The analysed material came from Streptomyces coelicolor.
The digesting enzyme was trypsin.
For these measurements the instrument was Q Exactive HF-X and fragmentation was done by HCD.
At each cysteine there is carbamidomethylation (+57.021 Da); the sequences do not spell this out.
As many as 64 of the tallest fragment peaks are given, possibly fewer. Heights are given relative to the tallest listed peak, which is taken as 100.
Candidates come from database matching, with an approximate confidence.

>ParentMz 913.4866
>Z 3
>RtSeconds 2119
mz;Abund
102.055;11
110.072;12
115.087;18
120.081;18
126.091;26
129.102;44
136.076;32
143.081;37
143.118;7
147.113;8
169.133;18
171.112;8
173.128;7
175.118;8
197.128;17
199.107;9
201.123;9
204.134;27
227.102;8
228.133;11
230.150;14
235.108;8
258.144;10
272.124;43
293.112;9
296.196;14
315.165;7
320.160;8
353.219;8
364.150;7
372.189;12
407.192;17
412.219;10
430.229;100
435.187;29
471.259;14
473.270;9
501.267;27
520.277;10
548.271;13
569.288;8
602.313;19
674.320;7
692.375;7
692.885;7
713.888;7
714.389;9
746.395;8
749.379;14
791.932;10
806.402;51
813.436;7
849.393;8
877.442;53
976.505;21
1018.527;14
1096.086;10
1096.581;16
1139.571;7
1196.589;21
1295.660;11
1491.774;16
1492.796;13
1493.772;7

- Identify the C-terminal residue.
  Lysine, written K.

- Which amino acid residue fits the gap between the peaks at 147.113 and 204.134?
  The observed gap, 57.021, agrees with the residue mass of glycine (G), 57.021.

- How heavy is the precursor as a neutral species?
  2737.438 Da, from (m/z − 1.00728) × 3.

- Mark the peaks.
  102.055  Imm-E
115.087  a2
120.081  Imm-F
126.091  Imm-K(ac)-NH3
129.102  y1-H2O
136.076  Imm-Y
143.081  b2
143.118  Imm-K(ac)
147.113  y1
169.133  internal-PV-CO
171.112  internal-VA
173.128  internal-IS-CO
197.128  internal-PV
199.107  internal-PE-CO
201.123  internal-IS
204.134  y2
227.102  internal-PE
228.133  internal-VAG
230.150  internal-TK
258.144  internal-SK[Acetyl]
272.124  b3
293.112  internal-EY
296.196  internal-PVV
315.165  y3-H2O
320.160  internal-VGY
353.219  internal-PVVG
364.150  internal-AEY
372.189  internal-SK[Acetyl]N
407.192  a4
412.219  y4-H2O
430.229  y4
435.187  b4
471.259  internal-SK[Acetyl]NV
501.267  y5
520.277  a5
548.271  b5
602.313  y6
713.888  b13-NH3++
714.389  b13-NH3++ isotope
746.395  y15++
749.379  y7
791.932  b15-NH3++
806.402  y8
877.442  y9
976.505  y10
1018.527  b9
1096.086  y21++
1096.581  y21++ isotope
1139.571  y11
1196.589  y12
1295.660  y13
1491.774  y15

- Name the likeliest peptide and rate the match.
    AAEYISK[Acetyl]NVTKPVVGYVAGFTAPEGK	0.95

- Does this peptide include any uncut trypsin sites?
  None.

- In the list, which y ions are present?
  y1, y2, y4, y5, y6, y7, y8, y9, y10, y11, y12, y13, y15 and y21.

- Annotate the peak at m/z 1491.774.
  m/z 1491.774 is due to y15, that is, the last 15 residues (PVVGYVAGFTAPEGK), charge 1+.

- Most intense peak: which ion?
  The identity of the m/z 430.229 peak is y4: the last 4 residues (PEGK), charge 1+.